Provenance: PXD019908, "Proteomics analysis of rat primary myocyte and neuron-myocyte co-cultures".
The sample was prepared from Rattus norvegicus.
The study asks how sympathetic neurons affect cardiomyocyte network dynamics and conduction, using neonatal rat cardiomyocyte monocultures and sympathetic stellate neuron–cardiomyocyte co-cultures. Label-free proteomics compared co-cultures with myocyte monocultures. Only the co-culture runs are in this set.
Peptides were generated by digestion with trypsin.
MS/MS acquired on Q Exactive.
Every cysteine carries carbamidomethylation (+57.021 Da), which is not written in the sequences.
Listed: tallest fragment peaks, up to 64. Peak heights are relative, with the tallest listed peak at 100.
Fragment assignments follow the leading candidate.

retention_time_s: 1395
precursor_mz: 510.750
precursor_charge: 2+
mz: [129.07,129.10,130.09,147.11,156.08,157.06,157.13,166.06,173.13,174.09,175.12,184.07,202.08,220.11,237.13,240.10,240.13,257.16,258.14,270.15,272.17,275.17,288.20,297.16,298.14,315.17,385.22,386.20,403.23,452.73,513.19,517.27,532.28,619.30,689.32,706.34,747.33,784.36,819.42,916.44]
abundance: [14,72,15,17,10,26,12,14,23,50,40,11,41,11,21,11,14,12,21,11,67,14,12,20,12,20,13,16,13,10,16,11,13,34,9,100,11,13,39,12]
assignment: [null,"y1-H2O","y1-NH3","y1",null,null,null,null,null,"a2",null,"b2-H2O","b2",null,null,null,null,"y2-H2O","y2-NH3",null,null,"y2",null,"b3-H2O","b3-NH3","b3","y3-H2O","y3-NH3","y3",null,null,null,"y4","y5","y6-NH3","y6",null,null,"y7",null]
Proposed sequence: NSLSSEQQK
Est. probability: 0.99
Matched intensity: 60%; Backbone bonds with an ion: 7 of 8; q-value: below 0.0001; Precursor neutral mass: 1019.485 Da; Order taken from the database: N1-S2